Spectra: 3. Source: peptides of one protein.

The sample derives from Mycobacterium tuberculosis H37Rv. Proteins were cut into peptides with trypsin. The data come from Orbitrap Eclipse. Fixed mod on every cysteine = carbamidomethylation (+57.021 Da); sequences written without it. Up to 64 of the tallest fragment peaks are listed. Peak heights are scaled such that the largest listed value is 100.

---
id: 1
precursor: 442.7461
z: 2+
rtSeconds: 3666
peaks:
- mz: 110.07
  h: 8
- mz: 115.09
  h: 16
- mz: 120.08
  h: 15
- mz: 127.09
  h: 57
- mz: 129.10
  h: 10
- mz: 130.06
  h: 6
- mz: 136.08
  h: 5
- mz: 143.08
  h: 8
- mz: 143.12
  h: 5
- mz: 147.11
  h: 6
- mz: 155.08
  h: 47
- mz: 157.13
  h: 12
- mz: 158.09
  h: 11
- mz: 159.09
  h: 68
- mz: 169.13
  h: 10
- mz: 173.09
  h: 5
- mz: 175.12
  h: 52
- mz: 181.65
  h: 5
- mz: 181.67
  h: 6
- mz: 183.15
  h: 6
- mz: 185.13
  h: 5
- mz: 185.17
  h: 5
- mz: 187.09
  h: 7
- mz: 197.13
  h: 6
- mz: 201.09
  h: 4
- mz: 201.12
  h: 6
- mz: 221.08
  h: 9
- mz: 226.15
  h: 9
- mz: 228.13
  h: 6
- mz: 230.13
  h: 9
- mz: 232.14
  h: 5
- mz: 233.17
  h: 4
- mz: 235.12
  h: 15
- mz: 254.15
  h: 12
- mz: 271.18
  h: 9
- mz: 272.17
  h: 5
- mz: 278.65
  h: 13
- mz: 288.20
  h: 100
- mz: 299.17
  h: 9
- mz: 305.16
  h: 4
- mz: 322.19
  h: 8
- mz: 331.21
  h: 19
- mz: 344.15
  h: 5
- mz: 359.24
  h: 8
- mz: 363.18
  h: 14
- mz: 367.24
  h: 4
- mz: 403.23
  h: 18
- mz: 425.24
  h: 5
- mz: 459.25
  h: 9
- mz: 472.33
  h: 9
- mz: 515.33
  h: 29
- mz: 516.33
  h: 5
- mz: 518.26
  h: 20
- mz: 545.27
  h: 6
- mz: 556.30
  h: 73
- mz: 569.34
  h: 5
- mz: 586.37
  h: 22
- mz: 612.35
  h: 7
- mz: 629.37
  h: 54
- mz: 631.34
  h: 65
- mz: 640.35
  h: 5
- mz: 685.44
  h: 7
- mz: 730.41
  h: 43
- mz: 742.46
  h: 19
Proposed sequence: GPVLDDLR (very strong)
Peak annotations: 175.12 = y1, 288.20 = y2, 403.23 = y3, 518.26 = y4, 631.34 = y5, 730.41 = y6, 155.08 = b2, 254.15 = b3, 367.24 = b4, 158.09 = y1-NH3, 271.18 = y2-NH3, 127.09 = a2, 226.15 = a3, 169.13 = internal PV-CO, 197.13 = internal PV, 344.15 = internal LDD
Likely co-fragmented peptide: AALNALGVR, charge 2, m/z 442.77; its peaks: 143.08 = b2, 331.21 = y3, 515.33 = y5, 629.37 = y6, 742.46 = y7

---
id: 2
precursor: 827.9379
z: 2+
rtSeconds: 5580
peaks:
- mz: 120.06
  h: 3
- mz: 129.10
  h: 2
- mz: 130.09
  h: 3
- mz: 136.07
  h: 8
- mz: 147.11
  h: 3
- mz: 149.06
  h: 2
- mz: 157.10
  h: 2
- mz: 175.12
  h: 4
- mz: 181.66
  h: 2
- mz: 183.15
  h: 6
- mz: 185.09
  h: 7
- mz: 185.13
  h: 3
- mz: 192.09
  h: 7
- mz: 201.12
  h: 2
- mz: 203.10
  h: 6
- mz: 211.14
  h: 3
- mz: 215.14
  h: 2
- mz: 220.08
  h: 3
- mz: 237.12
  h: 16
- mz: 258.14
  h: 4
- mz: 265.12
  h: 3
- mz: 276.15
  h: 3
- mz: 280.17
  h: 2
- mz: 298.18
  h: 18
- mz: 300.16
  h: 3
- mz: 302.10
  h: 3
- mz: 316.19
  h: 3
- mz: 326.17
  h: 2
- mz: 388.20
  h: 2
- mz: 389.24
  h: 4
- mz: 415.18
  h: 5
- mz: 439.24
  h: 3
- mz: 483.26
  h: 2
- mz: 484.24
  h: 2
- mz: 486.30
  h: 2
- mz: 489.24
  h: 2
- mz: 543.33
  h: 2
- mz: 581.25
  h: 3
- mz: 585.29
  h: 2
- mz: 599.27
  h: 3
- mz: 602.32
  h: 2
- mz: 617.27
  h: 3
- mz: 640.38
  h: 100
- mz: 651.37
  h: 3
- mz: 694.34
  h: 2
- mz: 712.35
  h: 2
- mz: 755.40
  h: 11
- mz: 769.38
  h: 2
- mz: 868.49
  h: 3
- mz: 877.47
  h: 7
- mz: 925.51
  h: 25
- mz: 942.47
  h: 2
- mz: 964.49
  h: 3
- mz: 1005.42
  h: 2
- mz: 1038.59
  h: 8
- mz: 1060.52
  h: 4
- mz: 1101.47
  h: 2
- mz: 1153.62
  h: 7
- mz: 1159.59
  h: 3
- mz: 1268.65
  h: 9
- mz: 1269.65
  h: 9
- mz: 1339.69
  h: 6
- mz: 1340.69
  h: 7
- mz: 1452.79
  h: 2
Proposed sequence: TTLADDLGIDPGPTLR (very strong)
Peak annotations: 175.12 = y1, 486.30 = y4, 543.33 = y5, 640.38 = y6, 755.40 = y7, 868.49 = y8, 925.51 = y9, 1038.59 = y10, 1153.62 = y11, 1268.65 = y12, 1339.69 = y13, 1452.79 = y14, 203.10 = b2, 316.19 = b3, 617.27 = b6, 185.09 = b2-H2O, 298.18 = b3-H2O, 484.24 = b5-H2O, 599.27 = b6-H2O, 712.35 = b7-H2O, 769.38 = b8-H2O, 185.13 = internal LA, 215.14 = internal TL, 300.16 = internal LAD, 302.10 = internal ADD, 326.17 = internal IDP, 415.18 = internal LADD, 1269.65 = y12 13C, 1340.69 = y13 13C

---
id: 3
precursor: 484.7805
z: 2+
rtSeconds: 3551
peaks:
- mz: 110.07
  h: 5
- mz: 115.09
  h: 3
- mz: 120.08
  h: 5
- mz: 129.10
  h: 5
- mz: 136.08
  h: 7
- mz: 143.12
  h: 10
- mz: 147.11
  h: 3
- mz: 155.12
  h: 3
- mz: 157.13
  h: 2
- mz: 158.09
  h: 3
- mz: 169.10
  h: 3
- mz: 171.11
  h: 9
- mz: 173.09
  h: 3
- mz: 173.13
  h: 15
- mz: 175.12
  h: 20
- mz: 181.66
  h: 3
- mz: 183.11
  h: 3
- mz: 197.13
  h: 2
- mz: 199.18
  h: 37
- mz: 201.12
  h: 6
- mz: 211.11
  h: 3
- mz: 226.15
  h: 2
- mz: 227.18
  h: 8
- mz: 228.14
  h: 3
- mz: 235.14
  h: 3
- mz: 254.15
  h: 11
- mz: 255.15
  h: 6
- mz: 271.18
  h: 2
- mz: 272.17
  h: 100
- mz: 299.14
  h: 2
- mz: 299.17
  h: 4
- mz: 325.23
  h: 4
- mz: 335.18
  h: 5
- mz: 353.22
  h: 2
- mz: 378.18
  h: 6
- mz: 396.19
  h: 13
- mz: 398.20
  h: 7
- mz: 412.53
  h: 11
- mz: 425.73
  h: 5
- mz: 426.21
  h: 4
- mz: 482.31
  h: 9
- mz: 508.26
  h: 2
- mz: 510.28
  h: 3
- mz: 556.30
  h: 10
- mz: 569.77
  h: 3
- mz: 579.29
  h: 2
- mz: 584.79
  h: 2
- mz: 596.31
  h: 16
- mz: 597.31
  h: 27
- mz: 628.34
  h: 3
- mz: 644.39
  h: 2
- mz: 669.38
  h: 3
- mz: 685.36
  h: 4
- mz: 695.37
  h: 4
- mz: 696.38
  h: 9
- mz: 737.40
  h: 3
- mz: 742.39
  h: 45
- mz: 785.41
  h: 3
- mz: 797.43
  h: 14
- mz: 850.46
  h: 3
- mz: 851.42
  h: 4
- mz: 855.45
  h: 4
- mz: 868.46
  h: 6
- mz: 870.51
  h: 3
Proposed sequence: LLGGAGIDPR (very strong)
Peak annotations: 175.12 = y1, 272.17 = y2, 628.34 = y6, 685.36 = y7, 742.39 = y8, 227.18 = b2, 158.09 = y1-NH3, 255.15 = y2-NH3, 199.18 = a2, 143.12 = internal LG-CO, 171.11 = internal LG, 228.14 = internal LGG

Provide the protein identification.
Transcriptional regulatory protein EmbR (embR, P9WGJ9).

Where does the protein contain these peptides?
LLGGAGIDPR (82-91), GPVLDDLR (147-154), TTLADDLGIDPGPTLR (233-248).

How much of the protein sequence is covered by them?
They cover 9% of the protein, 34 of its 388 residues.